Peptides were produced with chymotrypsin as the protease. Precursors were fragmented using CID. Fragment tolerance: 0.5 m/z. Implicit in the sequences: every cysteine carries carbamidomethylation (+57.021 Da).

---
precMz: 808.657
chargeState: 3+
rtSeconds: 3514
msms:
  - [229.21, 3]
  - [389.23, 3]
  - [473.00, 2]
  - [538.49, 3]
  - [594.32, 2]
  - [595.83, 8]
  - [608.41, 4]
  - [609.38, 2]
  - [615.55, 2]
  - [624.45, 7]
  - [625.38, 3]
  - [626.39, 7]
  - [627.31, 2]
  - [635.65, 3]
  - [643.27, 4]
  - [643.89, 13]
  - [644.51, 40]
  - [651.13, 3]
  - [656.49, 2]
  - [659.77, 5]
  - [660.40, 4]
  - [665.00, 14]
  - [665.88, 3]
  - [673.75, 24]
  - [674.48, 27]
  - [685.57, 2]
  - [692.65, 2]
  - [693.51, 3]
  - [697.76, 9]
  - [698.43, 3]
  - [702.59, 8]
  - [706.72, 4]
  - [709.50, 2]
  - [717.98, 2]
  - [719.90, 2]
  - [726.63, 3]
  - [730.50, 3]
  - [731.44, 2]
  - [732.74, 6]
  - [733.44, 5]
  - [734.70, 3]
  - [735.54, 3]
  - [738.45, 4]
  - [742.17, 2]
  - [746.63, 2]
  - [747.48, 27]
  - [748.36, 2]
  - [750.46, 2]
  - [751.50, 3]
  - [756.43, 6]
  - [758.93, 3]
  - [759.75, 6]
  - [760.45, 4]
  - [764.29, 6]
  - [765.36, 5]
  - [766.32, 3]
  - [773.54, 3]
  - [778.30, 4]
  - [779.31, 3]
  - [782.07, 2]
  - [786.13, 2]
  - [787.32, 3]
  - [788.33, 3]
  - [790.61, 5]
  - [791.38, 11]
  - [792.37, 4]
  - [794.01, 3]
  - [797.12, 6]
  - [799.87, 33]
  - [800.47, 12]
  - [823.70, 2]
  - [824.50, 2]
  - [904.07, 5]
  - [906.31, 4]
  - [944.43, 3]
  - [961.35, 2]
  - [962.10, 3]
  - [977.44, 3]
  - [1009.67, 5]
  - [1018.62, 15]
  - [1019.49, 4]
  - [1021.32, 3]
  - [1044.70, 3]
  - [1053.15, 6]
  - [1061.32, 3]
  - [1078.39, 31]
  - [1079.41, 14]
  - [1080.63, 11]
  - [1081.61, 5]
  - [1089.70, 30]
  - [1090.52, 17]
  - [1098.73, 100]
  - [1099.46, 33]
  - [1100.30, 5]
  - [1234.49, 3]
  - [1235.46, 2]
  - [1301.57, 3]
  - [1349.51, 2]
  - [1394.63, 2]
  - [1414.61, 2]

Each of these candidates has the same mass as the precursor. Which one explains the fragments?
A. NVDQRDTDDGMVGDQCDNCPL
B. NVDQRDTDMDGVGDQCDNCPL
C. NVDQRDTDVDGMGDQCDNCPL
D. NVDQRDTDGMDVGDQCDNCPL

It's B: NVDQRDTDMDGVGDQCDNCPL.

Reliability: 99%
Peak identities: b19(2+) at 1098.73; y9 at 1078.39; b19-H2O(2+) at 1089.70; b12(2+) at 673.75; b18(2+) at 1018.62; y9 13C at 1079.41; b12-H2O(2+) at 665.00; b13(2+) at 702.59; b10(2+) at 595.83; b11(2+) at 624.45; y6 at 778.30; y7 at 906.31; y3 at 389.23; y11 at 1234.49; y2 at 229.21; b8 at 944.43; y8 at 1021.32; b17(2+) at 961.35; y12 at 1349.51; y11 13C at 1235.46